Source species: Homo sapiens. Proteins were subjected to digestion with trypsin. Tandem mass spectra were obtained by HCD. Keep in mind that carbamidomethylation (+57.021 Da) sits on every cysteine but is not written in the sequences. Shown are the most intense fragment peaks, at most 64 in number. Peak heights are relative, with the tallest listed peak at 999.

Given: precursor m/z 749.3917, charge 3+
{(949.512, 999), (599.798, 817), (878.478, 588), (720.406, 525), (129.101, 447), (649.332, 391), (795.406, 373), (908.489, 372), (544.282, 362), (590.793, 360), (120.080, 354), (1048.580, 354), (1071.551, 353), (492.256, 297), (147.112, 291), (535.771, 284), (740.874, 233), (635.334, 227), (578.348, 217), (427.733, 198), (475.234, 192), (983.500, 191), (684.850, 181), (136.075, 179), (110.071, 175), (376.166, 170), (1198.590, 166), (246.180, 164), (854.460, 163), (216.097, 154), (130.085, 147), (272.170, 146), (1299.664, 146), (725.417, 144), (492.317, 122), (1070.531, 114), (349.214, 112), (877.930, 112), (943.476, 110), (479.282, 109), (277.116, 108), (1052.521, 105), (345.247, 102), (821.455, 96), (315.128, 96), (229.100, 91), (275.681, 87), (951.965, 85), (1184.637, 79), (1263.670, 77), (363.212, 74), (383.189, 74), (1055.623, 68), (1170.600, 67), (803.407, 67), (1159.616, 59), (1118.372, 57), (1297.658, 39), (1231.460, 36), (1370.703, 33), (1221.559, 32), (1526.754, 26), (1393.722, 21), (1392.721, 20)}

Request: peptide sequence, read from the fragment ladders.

The precursor sits at m/z 749.3917 with charge 3+, so the neutral mass is 2245.153 Da.

The y ions, taken from the C-terminus, build up from water plus a proton (19.018):
y1 147.112: +128.094 = K
y2 246.180: +99.068 = V
y3 345.247: +99.067 = V
y4 492.317: +147.070 = F
y6 720.406: +228.089 = maybe M + P, or N + N; order not shown
y7 821.455: +101.049 = T
y8 878.478: +57.023 = G
y9 949.512: +71.034 = A
y10 1048.580: +99.068 = V
y12 1263.670: +215.090 = maybe N + T, or Q + S; order not shown
y13 1392.721: +129.051 = E
What remains between the final y ion and the whole peptide (MH+)? 853.44 = an unread stretch

b ladder, read from the N-terminal end, beginning with a proton (1.007):
b? 479.282: +478.275 = an unread stretch
b? 578.348: +99.066 = V
b? 725.417: +147.069 = F
b? 854.460: +129.043 = E
b? 983.500: +129.040 = E
b? 1070.531: +87.031 = S
b? 1198.590: +128.059 = Q
b? 1297.658: +99.068 = V
b? 1526.754: +229.096 = maybe Q + T; order not shown

Partial sequence: [478.275]VFEESQVAGT[228.089]FVVK.

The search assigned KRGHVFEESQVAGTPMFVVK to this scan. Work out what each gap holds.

Gap 478.275 -> KRGH (478.276)
Gap 228.089 -> PM (228.093)
Total: 2245.168 Da calculated, 2245.153 Da from the precursor.

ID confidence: 0.99
Assignments:
| m/z | ion |
|---|---|
| 110.071 | immonium H |
| 120.080 | immonium F |
| 129.101 | y1-H2O |
| 130.085 | y1-NH3 |
| 147.112 | y1 |
| 216.097 | SQ internal |
| 229.100 | PM internal |
| 246.180 | y2 |
| 277.116 | FE internal |
| 345.247 | y3 |
| 363.212 | b6 2+ |
| 376.166 | PMF internal |
| 427.733 | b7 2+ |
| 475.234 | PMFV internal |
| 479.282 | b4 |
| 492.256 | b8 2+ |
| 492.317 | y4 |
| 535.771 | b9 2+ |
| 578.348 | b5 |
| 590.793 | b10-H2O 2+ |
| 599.798 | b10 2+ |
| 649.332 | b11 2+ |
| 684.850 | b12 2+ |
| 720.406 | y6 |
| 725.417 | b6 |
| 803.407 | b15-H2O 2+ |
| 821.455 | y7 |
| 854.460 | b7 |
| 877.930 | b16 2+ |
| 878.478 | y8 |
| 949.512 | y9 |
| 983.500 | b8 |
| 1048.580 | y10 |
| 1052.521 | b9-H2O |
| 1070.531 | b9 |
| 1159.616 | y11-NH3 |
| 1170.600 | a10 |
| 1198.590 | b10 |
| 1263.670 | y12 |
| 1297.658 | b11 |
| 1392.721 | y13 |
| 1393.722 | y13 13C |
| 1526.754 | b14 |